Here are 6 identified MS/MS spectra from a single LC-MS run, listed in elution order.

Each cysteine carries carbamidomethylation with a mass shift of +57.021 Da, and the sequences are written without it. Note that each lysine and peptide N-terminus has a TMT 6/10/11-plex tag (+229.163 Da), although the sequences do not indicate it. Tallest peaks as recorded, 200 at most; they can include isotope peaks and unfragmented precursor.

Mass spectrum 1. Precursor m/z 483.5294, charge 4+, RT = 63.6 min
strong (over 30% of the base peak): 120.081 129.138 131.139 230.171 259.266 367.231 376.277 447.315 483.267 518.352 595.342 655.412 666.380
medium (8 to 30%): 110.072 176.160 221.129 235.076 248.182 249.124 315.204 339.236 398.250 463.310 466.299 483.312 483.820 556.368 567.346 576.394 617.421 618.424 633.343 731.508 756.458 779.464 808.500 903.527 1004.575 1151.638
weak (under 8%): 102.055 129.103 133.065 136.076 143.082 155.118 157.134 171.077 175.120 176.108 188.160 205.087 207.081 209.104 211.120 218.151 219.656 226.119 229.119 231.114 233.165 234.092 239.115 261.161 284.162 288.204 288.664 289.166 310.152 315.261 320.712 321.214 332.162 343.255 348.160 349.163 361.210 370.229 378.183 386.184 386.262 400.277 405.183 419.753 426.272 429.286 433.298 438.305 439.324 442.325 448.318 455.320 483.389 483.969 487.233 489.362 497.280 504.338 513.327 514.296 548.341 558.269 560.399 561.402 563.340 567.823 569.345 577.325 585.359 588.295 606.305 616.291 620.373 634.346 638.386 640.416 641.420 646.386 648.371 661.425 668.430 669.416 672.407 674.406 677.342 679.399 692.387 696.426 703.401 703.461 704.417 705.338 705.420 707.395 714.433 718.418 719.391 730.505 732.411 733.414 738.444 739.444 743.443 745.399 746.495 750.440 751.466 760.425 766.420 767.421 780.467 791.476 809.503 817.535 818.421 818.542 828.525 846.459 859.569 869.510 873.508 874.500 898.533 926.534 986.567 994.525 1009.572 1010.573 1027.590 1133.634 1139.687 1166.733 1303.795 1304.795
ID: HVEALFTFTHAAK via the M+1 peak [0.99]
Elemental formula: C85[13C]8H142N20[15N]2O22
Backbone bonds with an ion: 12 of 12
Peak assignments:
- 102.055: E immonium
- 110.072: H immonium
- 120.081: F immonium
- 129.138: reporter ion
- 131.139: reporter ion
- 143.082: AA internal
- 209.104: HA internal
- 211.120: TH-CO internal
- 221.129: FT-CO internal
- 229.119: VE internal
- 230.171: intact tag
- 231.114: FT-H2O internal
- 233.165: LF-CO internal
- 239.115: TH internal
- 249.124: FT internal
- 261.161: LF internal
- 289.166: b3-H2O^2+
- 310.152: THA internal
- 339.236: a1
- 367.231: b1
- 376.277: y1
- 386.184: FTH internal
- 438.305: a2
- 447.315: y2
- 448.318: y2 isotope
- 466.299: b2
- 487.233: TFTH internal
- 514.296: b7^2+
- 518.352: y3
- 567.346: a3
- 595.342: b3
- 638.386: y4-NH3
- 648.371: b4-H2O
- 655.412: y4
- 666.380: b4
- 738.444: y5-H2O
- 739.444: y5-H2O isotope
- 751.466: a5
- 756.458: y5
- 779.464: b5
- 780.467: b5 isotope
- 898.533: a6
- 903.527: y6
- 926.534: b6
- 986.567: y7-H2O
- 1004.575: y7
- 1009.572: b7-H2O
- 1010.573: b7-H2O isotope
- 1027.590: b7
- 1133.634: y8-H2O
- 1151.638: y8

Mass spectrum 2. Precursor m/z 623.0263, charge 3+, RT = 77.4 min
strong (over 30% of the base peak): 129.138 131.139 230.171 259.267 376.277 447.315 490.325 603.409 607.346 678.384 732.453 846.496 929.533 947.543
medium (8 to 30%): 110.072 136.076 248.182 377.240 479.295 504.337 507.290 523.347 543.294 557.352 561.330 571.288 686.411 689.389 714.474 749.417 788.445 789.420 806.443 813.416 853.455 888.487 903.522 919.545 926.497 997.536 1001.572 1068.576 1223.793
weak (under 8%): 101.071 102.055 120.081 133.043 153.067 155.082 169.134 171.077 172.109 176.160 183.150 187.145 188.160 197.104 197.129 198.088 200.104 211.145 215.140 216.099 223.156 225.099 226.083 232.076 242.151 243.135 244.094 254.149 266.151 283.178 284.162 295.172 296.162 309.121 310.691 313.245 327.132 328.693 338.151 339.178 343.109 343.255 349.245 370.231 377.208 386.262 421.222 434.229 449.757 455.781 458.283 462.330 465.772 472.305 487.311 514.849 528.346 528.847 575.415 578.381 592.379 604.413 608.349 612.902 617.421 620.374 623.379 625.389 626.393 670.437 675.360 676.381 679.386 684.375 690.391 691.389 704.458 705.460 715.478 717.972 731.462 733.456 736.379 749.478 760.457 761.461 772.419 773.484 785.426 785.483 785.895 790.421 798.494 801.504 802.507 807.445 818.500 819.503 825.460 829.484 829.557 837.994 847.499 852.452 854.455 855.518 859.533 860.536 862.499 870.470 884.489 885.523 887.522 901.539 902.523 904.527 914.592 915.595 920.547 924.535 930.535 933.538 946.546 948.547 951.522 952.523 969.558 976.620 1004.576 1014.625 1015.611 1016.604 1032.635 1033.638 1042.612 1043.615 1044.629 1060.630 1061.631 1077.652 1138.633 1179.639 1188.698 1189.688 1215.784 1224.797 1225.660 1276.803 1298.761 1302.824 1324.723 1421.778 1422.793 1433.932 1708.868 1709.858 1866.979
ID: FILENTLQACAK via the M+1 peak [0.99]
Elemental formula: C78[13C]8H142N18[15N]2O23S
Backbone bonds with an ion: 11 of 11
Peak assignments:
- 101.071: Q immonium
- 102.055: E immonium
- 120.081: F immonium
- 129.138: reporter ion
- 131.139: reporter ion
- 133.043: C(cam) immonium
- 172.109: QA-CO internal
- 187.145: TL-CO internal
- 197.129: TL-H2O internal
- 198.088: NT-H2O internal
- 200.104: QA internal
- 215.140: TL internal
- 216.099: NT internal
- 226.083: EN-H2O internal
- 230.171: intact tag
- 232.076: AC internal
- 242.151: LQ internal
- 243.135: LE internal
- 244.094: EN internal
- 349.245: a1
- 376.277: y1
- 377.240: b1
- 447.315: y2
- 462.330: a2
- 490.325: b2
- 575.415: a3
- 603.409: b3
- 604.413: b3 isotope
- 607.346: y3
- 608.349: y3 isotope
- 678.384: y4
- 679.386: y4 isotope
- 704.458: a4
- 705.460: a4 isotope
- 732.453: b4
- 733.456: b4 isotope
- 789.420: y5-NH3
- 790.421: y5-NH3 isotope
- 806.443: y5
- 807.445: y5 isotope
- 818.500: a5
- 819.503: a5 isotope
- 846.496: b5
- 847.499: b5 isotope
- 919.545: a6
- 920.547: a6 isotope
- 929.533: b6-H2O
- 930.535: b6-H2O isotope
- 933.538: p^2+
- 947.543: b6
- 948.547: b6 isotope
- 1032.635: a7
- 1033.638: a7 isotope
- 1042.612: b7-H2O
- 1043.615: b7-H2O isotope
- 1060.630: b7
- 1061.631: b7 isotope
- 1188.698: b8

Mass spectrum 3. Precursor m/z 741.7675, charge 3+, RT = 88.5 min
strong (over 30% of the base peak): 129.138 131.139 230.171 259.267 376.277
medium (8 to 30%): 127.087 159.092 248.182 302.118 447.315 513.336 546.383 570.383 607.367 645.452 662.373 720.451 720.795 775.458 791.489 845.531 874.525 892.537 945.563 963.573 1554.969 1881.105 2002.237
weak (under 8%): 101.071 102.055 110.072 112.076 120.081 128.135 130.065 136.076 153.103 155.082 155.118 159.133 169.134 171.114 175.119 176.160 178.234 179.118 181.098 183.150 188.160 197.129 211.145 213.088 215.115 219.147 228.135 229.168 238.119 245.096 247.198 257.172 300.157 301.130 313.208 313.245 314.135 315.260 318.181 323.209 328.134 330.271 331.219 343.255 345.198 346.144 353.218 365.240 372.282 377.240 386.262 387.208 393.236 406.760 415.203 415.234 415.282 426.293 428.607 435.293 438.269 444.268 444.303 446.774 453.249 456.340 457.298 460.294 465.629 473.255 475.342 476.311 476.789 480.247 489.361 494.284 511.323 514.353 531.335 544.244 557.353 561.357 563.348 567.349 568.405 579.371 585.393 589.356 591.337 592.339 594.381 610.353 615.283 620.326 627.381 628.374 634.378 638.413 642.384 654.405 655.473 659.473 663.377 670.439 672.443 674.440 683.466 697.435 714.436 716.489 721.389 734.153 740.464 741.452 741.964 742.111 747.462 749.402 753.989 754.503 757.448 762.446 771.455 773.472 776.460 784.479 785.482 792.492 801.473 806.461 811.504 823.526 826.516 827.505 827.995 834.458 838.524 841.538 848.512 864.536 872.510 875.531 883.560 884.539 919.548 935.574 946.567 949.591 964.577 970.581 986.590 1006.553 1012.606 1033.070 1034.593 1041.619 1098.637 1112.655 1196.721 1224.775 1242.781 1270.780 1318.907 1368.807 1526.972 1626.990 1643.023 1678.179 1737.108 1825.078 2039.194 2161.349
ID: YTLIATAPM(ox)GIEAVVAK via the M+1 peak [0.95]
Elemental formula: C96[13C]8H174N20[15N]2O28S
Backbone bonds with an ion: 13 of 16
Peak assignments:
- 102.055: E immonium
- 128.135: reporter ion
- 129.138: reporter ion
- 131.139: reporter ion
- 136.076: Y immonium
- 230.171: intact tag
- 300.157: GIE internal
- 302.118: PM(ox)G internal
- 365.240: a1
- 376.277: y1
- 393.236: b1
- 415.203: PM(ox)GI internal
- 447.315: y2
- 494.284: b2
- 544.244: PM(ox)GIE internal
- 546.383: y3
- 579.371: a3
- 589.356: b3-H2O
- 607.367: b3
- 615.283: PM(ox)GIEA internal
- 645.452: y4
- 716.489: y5
- 720.451: b4
- 773.472: b5-H2O
- 791.489: b5
- 792.492: b5 isotope
- 845.531: y6
- 864.536: a6
- 874.525: b6-H2O
- 875.531: b6-H2O isotope
- 892.537: b6
- 935.574: a7
- 945.563: b7-H2O
- 946.567: b7-H2O isotope
- 963.573: b7
- 964.577: b7 isotope

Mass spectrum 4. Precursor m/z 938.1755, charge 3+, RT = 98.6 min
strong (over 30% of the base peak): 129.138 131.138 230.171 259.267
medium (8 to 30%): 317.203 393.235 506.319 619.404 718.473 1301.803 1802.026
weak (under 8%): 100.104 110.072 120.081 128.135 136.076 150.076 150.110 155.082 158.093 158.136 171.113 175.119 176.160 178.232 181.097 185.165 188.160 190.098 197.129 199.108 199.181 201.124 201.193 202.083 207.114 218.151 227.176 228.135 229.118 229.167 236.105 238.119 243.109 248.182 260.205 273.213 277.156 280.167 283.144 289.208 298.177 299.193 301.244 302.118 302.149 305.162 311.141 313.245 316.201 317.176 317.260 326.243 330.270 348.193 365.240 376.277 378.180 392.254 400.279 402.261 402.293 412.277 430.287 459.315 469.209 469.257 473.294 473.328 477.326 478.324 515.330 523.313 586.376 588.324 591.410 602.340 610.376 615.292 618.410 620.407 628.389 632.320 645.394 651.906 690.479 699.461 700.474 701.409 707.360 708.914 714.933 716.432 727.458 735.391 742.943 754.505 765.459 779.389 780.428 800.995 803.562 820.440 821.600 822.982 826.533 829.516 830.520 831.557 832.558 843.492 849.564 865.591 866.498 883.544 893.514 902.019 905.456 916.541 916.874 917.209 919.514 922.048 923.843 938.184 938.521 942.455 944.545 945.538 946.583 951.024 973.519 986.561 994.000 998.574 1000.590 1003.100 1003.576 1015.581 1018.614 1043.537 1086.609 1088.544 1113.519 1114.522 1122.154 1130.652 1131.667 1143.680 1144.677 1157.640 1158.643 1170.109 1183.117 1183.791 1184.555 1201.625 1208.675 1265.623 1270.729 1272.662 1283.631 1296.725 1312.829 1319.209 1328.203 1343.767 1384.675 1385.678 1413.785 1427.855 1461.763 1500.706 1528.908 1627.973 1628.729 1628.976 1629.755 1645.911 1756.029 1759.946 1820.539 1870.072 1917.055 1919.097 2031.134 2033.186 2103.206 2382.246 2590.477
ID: SLPTVVKEDTVAGNYFYFFR via the M+1 peak [0.99]
Elemental formula: C128[13C]8H201N27[15N]2O35
Backbone bonds with an ion: 17 of 19
Peak assignments:
- 120.081: F immonium
- 128.135: reporter ion
- 129.138: reporter ion
- 131.138: reporter ion
- 136.076: Y immonium
- 158.093: y1-NH3
- 175.119: y1
- 230.171: intact tag
- 289.208: a1
- 305.162: y2-NH3
- 317.203: b1
- 402.293: a2
- 412.277: b2-H2O
- 430.287: b2
- 469.257: y3
- 610.376: b4-H2O
- 615.292: y4-NH3
- 628.389: b4
- 632.320: y4
- 699.461: a5
- 727.458: b5
- 779.389: y5
- 826.533: b6
- 942.455: y6
- 1113.519: y8
- 1114.522: y8 isotope
- 1183.117: y18-NH3^2+
- 1183.791: b7
- 1184.555: y9
- 1283.631: y10
- 1312.829: b8
- 1319.209: b19^2+
- 1384.675: y11
- 1385.678: y11 isotope
- 1427.855: b9
- 1528.908: b10
- 1627.973: b11
- 1628.976: b11 isotope
- 1756.029: b13
- 1870.072: b14
- 2382.246: y18

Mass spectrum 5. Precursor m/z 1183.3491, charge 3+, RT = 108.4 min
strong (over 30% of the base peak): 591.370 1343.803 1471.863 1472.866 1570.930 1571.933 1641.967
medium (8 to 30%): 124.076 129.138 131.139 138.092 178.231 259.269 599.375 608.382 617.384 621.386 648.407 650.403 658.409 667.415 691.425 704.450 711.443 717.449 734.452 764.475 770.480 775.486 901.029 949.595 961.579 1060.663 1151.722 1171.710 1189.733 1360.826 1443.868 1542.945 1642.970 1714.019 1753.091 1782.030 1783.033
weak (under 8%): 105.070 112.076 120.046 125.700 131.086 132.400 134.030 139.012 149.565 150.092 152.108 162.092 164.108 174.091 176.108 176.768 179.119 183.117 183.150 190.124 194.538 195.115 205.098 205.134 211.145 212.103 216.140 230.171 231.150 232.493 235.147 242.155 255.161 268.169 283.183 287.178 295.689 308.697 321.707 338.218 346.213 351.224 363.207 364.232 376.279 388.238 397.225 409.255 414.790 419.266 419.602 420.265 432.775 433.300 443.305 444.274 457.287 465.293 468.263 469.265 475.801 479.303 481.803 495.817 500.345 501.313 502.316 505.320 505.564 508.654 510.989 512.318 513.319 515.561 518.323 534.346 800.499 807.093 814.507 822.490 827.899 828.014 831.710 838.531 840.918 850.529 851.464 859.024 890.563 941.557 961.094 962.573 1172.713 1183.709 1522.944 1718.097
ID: KGLAGLSEEQVAASVIAYEPIWAIGTGK via the M+2 peak [0.99]
Elemental formula: C154[13C]12H268N35[15N]3O46
Backbone bonds with an ion: 14 of 27
Peak assignments:
- 129.138: reporter ion
- 131.139: reporter ion
- 230.171: intact tag
- 376.279: y1
- 397.225: PIW internal
- 414.790: b4^2+
- 433.300: y2
- 443.305: b5^2+
- 468.263: PIWA internal
- 469.265: PIWA internal isotope
- 534.346: y3
- 591.370: y4
- 599.375: b8-NH3^2+
- 704.450: y5
- 775.486: y6
- 961.579: y7
- 1171.710: y9
- 1172.713: y9 isotope
- 1343.803: b9
- 1443.868: a10
- 1471.863: b10
- 1472.866: b10 isotope
- 1542.945: a11
- 1570.930: b11
- 1571.933: b11 isotope
- 1641.967: b12
- 1642.970: b12 isotope
- 1782.030: b14-H2O
- 1783.033: b14-H2O isotope

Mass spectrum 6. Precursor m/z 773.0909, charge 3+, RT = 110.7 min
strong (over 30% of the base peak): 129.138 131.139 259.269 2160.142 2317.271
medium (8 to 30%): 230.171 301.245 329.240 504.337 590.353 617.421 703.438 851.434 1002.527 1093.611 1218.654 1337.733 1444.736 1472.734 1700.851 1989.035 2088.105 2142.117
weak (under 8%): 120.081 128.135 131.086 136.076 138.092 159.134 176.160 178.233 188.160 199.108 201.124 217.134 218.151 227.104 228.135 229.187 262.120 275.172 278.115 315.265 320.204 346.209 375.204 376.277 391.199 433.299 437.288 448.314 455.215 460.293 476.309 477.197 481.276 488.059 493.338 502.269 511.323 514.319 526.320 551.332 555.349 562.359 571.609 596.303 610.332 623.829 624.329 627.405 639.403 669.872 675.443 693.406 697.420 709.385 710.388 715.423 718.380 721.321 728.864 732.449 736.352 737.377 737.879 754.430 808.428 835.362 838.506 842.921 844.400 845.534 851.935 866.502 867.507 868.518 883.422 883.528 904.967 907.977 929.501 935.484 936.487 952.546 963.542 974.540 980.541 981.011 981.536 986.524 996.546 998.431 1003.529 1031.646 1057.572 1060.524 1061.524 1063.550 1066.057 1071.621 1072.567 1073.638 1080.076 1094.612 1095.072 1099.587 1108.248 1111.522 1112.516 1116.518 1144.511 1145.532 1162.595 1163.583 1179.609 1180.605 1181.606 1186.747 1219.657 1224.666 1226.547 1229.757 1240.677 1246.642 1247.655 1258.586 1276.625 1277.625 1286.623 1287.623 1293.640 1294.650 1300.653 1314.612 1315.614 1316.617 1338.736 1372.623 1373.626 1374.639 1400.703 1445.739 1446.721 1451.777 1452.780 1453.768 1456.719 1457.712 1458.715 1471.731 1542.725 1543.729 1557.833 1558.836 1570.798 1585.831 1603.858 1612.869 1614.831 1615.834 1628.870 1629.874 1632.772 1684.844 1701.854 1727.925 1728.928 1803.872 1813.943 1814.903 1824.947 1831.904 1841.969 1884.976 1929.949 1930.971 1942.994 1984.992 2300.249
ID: VFNLYNPFPEIDIAGK and a sodium ion in place of a proton (+21.982 Da), position not fixed by the fragments [0.90]
Peak assignments:
- 120.081: F immonium
- 128.135: reporter ion
- 129.138: reporter ion
- 131.139: reporter ion
- 136.076: Y immonium
- 230.171: intact tag
- 301.245: a1
- 329.240: b1
- 375.204: FNL internal
- 376.277: y1
- 391.199: NLY internal
- 433.299: y2
- 448.314: a2
- 476.309: b2
- 477.197: PE(na)ID internal
- 504.337: y3
- 562.359: a3
- 590.353: b3
- 617.421: y4
- 675.443: a4
- 703.438: b4
- 715.423: y5-NH3
- 721.321: PFPE(na)ID internal
- 732.449: y5
- 838.506: a5
- 845.534: y6
- 866.502: b5
- 867.507: b5 isotope
- 868.518: b5 2nd isotope
- 952.546: a6
- 980.541: b6
- 981.536: b6 isotope
- 1093.611: y8
- 1094.612: y8 isotope
- 1224.666: b8
- 1240.677: y9
- 1337.733: y10
- 1338.736: y10 isotope
- 1451.777: y11
- 1452.780: y11 isotope
- 1472.734: b10
- 1557.833: a11
- 1558.836: a11 isotope
- 1585.831: b11
- 1614.831: y12
- 1615.834: y12 isotope
- 1700.851: b12
- 1701.854: b12 isotope
- 1727.925: y13
- 1728.928: y13 isotope
- 1813.943: b13
- 1824.947: y14-NH3
- 1841.969: y14
- 1884.976: b14
- 1989.035: y15
- 2317.271: p

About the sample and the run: The sample comes from Bacillus subtilis PY79. The study asks how metabolic differentiation during sporulation, which depends on the mdfA (yjbA) gene, affects the proteome of mature Bacillus subtilis spores. Wild-type and mdfA deletion spores were labelled with two TMT10plex tags (129C and 130N), combined, and split into eight high-pH reversed-phase fractions. Recorded for this sample: strain: PY79; material: mature spores; extract: high pH reversed-phase peptide fraction; fraction: 7. Peptides were generated by digestion with trypsin. The instrument was Orbitrap Fusion.